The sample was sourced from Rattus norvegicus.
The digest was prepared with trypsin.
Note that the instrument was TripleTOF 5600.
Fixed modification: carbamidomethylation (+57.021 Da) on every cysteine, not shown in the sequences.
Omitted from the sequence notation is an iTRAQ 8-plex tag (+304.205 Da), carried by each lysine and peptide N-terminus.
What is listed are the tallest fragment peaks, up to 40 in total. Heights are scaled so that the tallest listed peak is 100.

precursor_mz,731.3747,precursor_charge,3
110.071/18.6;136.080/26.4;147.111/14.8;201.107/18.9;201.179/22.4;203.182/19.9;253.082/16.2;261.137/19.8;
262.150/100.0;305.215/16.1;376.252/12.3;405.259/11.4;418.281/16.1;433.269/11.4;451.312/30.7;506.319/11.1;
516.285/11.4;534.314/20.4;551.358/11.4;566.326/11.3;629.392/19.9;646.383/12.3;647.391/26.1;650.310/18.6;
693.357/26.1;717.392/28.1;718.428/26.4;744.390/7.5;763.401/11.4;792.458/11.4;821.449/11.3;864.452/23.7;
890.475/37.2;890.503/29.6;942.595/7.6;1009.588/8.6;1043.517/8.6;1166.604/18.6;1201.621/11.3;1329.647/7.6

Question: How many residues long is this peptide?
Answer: It contains 16 residues.

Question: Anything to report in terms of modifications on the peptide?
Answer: No.

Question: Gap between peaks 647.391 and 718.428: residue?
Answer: Gap 71.037: alanine (A), residue mass 71.037.

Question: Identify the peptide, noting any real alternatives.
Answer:
1. QTIAGDFEYFLNLNSR (confidence 0.99)

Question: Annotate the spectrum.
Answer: 262.150 is y2 | 890.475 is b6 | 718.428 is b4 | 647.391 is b3 | 534.314 is b2 | 629.392 is b3-H2O | 1166.604 is b8 | 433.269 is b1 | 506.319 is a2 | 1329.647 is b9